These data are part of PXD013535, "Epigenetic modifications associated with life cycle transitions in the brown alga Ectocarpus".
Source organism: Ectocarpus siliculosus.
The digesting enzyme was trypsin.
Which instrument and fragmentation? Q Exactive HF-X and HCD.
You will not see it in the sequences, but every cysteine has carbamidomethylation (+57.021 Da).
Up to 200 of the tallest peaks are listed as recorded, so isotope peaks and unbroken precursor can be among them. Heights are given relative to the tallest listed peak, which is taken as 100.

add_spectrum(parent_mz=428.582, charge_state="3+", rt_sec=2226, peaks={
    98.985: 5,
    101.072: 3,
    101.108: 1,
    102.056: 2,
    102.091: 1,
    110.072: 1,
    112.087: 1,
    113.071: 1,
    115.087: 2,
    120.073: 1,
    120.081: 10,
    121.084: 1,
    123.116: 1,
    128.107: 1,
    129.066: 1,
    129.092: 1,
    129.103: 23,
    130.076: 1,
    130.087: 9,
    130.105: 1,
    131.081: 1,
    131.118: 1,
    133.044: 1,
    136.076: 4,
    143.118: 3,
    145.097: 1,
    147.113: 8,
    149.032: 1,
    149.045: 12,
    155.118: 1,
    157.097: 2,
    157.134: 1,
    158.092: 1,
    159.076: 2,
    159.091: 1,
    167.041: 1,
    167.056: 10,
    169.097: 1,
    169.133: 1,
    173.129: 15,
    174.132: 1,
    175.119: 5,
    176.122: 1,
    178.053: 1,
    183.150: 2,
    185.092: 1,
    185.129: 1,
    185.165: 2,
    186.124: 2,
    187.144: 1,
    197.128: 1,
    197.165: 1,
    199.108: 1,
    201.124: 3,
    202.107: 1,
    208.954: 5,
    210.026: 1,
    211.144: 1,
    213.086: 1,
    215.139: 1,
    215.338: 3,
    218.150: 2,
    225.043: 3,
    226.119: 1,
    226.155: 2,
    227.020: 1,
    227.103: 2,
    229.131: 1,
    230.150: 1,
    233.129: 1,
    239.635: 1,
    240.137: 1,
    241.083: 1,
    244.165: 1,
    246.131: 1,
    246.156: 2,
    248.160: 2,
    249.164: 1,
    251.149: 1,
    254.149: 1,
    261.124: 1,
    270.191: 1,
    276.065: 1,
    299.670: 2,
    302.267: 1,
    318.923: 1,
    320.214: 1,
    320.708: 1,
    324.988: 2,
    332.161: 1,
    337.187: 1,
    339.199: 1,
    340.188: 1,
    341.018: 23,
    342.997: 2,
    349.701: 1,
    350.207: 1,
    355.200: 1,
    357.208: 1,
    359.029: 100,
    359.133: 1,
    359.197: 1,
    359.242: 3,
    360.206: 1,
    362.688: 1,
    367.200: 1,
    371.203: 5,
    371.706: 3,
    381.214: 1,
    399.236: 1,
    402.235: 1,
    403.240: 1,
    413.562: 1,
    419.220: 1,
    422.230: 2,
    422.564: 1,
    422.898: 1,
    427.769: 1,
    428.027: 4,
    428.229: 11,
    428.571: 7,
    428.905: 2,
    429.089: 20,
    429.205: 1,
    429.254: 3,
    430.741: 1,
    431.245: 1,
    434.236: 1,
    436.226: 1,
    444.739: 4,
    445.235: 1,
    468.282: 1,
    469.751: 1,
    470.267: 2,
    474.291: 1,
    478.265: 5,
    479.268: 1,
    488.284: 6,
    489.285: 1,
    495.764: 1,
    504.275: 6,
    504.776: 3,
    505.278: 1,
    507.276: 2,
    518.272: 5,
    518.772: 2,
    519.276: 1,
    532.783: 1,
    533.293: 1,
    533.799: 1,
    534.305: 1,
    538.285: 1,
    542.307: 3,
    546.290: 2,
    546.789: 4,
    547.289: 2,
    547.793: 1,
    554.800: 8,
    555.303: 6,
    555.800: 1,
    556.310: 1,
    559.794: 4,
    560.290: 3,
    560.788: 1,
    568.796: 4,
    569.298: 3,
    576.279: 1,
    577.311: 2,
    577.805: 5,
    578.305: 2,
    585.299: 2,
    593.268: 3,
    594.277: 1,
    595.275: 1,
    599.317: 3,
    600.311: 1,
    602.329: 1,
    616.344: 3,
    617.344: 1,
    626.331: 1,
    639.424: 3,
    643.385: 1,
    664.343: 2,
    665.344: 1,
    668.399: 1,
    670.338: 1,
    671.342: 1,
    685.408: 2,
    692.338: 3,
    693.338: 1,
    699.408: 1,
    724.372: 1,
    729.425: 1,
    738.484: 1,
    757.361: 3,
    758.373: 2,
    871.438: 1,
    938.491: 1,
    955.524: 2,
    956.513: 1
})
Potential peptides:
1) TVKPQ[Deamidated]LQEIAR: 80%
Annotated peaks:
m/z 101.07: immonium Q
m/z 101.11: immonium K
m/z 102.06: immonium E
m/z 112.09: immonium R-NH3
m/z 158.09: y1-NH3
m/z 173.13: a2
m/z 174.13: a2 iso1
m/z 175.12: y1
m/z 176.12: y1 iso1
m/z 201.12: b2
m/z 229.13: y2-NH3
m/z 246.16: y2
m/z 299.67: y5-H2O²⁺
m/z 359.24: y3
m/z 469.75: y8-NH3²⁺
m/z 478.27: y8²⁺
m/z 488.28: y4
m/z 489.29: y4 iso1
m/z 533.80: y9-NH3²⁺
m/z 534.31: y9-NH3²⁺ iso1
m/z 538.29: b5-NH3
m/z 542.31: y9²⁺
m/z 599.32: y5-NH3
m/z 616.34: y5
m/z 617.34: y5 iso1
m/z 668.40: b6
m/z 729.43: y6
m/z 938.49: y8-NH3
m/z 955.52: y8